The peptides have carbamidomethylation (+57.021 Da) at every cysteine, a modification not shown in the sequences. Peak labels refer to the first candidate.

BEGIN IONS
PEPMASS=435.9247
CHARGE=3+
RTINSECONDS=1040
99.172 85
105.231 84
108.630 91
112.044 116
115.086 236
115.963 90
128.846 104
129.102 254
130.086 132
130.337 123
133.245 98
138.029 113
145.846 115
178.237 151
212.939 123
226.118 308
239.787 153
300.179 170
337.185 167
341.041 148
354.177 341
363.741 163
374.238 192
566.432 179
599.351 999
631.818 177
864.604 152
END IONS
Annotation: 129.102 b2(2+), 130.086 y1-NH3, 300.179 y6(2+), 354.177 internal-QPQ, 374.238 y4, 599.351 y6
Hits:
1. KKPQPQPQGAVK | 90%
Molecular formula: C58H100N18O16; Calculated monoisotopic mass: 1304.7565 Da; Error: -3.2 ppm; Share of listed intensity explained: 41%; Backbone bonds with an ion: 3 of 11; Precursor neutral mass: 1304.752 Da; Residues the ladder does not order: P3-Q6, P7-Q8, G9-K12

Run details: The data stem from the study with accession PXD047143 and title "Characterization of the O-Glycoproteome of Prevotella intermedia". The biological source of the sample is Prevotella intermedia ATCC 25611 = DSM 20706. Recorded for this sample: strain: ATCC 25611. The sample was digested using trypsin. MS instrument: Orbitrap Fusion Lumos.